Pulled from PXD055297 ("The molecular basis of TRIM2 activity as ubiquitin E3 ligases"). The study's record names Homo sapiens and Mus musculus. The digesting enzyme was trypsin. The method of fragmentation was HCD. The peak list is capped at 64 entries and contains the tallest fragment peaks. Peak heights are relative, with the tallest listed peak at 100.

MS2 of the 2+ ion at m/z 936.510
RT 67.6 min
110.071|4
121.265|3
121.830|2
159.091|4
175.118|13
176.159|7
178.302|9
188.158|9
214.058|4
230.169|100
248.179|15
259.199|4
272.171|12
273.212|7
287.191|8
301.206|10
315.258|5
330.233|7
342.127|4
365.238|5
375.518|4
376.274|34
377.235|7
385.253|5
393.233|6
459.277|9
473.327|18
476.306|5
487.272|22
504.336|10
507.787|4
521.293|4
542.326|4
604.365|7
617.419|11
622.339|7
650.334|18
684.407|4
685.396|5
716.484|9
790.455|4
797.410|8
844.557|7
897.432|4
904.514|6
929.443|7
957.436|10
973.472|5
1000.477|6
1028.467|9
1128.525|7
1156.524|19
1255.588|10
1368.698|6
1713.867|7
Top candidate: (+229.16)-GAEYFC(+57.02)AQVLQK(+229.16)
Estimated probability: 99%
Close rivals: none found
Order not shown by the fragments: A2-E3
Annotated peaks: 230.169 cleaved tag; 376.274 y1; 487.272 b3; 1156.524 b8; 650.334 b4; 617.419 y3; 504.336 y2; 1255.588 b9; 957.436 b6; 1028.467 b7; 459.277 a3; 716.484 y4; 287.191 b1; 797.410 b5; 622.339 a4; 844.557 y5; 929.443 a6; 330.233 a2; 1368.698 b10; 1000.477 a7; 259.199 a1